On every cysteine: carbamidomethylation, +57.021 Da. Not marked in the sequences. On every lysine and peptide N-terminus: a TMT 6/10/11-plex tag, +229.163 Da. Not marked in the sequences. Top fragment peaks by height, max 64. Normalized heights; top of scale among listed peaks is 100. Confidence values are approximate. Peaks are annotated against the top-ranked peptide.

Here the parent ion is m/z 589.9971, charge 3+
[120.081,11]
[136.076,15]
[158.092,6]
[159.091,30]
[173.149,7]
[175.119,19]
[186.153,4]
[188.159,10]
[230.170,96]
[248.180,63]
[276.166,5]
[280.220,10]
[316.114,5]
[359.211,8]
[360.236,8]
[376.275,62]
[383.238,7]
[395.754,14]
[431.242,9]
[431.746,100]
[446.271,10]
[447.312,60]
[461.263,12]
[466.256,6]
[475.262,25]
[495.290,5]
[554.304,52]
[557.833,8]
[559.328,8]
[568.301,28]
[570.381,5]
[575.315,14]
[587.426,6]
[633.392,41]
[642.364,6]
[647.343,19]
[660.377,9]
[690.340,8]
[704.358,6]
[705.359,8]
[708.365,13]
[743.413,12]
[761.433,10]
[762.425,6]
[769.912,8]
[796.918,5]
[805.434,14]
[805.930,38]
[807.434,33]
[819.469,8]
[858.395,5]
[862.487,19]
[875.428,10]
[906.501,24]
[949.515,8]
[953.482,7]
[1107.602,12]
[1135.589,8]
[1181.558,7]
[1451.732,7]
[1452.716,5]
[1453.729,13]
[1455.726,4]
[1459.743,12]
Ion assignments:
  376.275 y1 +K
  447.312 y2 +A
  633.392 y3 +W
  819.469 y4 +W
  906.501 y5 +S
  1181.558 y7 +CD
  587.426 b1 +K
  862.487 b3 +CD
  431.746 b3 2+
  949.515 b4 +S
  475.262 b4 2+
  1135.589 b5 +W
  568.301 b5 2+
  466.256 b4-H2O 2+
  1107.602 a5
  159.091 imm W
  230.170 whole tag
Proposed peptide: KCDSWWAK (prob. 99%)
Calculated monoisotopic mass: 1766.9746 Da | Precursor error: -2.9 ppm | Bond coverage: 6 of 7 | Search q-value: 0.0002 | Order not shown by the fragments: C2-D3

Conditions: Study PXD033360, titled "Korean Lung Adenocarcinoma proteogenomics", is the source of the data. Sample source (organism): Homo sapiens. The digest was prepared with trypsin. The fragmentation method was HCD, and the measurements were made on Q Exactive.